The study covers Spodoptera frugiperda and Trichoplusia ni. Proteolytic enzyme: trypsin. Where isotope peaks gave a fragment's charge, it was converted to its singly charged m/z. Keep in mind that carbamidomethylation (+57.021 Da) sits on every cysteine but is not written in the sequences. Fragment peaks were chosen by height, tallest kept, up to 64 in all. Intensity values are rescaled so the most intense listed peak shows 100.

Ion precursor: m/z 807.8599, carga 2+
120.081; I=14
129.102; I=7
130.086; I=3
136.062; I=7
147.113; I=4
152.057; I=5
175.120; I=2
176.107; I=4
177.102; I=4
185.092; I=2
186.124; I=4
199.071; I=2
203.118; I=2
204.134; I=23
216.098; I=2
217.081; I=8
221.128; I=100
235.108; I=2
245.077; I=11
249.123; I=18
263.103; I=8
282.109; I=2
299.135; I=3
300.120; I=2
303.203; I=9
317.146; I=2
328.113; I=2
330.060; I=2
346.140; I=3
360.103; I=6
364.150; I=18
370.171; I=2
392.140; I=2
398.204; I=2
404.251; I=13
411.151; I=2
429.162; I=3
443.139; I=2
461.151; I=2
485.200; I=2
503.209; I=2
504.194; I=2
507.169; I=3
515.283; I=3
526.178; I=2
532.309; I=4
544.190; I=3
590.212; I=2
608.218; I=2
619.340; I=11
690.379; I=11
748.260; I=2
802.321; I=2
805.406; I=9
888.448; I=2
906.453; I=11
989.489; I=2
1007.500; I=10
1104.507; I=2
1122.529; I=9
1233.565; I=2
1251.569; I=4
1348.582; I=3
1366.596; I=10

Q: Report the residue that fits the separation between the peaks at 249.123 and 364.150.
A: Gap: 115.027 | Match: aspartate (D) | Residue mass: 115.027

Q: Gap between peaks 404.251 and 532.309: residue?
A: Between the peaks lies a gap of 128.058, matching glutamine (Q), for which the residue mass is 128.059.

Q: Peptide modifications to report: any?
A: No, nothing to report.

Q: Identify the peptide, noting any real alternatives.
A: TFDEDTTDASQTVGK (99%)

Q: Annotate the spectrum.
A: imm. F (120.081), y1-H2O (129.102), y1-NH3 (130.086), y1 (147.113), y2-H2O (186.124), internal DT-H2O (199.071), y2 (204.134), internal SQ (216.098), internal DT (217.081), a2 (221.128), internal FD-CO (235.108), internal DE (245.077), b2 (249.123), internal FD (263.103), internal SQT-H2O (299.135), y3 (303.203), internal SQT (317.146), b3-H2O (346.140), internal DED (360.103), b3 (364.150), y4 (404.251), internal DEDT (461.151), internal FDED (507.169), y5-NH3 (515.283), y5 (532.309), b5-H2O (590.212), b5 (608.218), y6 (619.340), y7 (690.379), y8 (805.406), y9-H2O (888.448), y9 (906.453), y10-H2O (989.489), y10 (1007.500), y11-H2O (1104.507), y11 (1122.529), y12-H2O (1233.565), y12 (1251.569), y13-H2O (1348.582), y13 (1366.596)

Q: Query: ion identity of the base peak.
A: That's a2 at m/z 221.128, in other words the first 2 residues (TF), charge 1+, minus CO.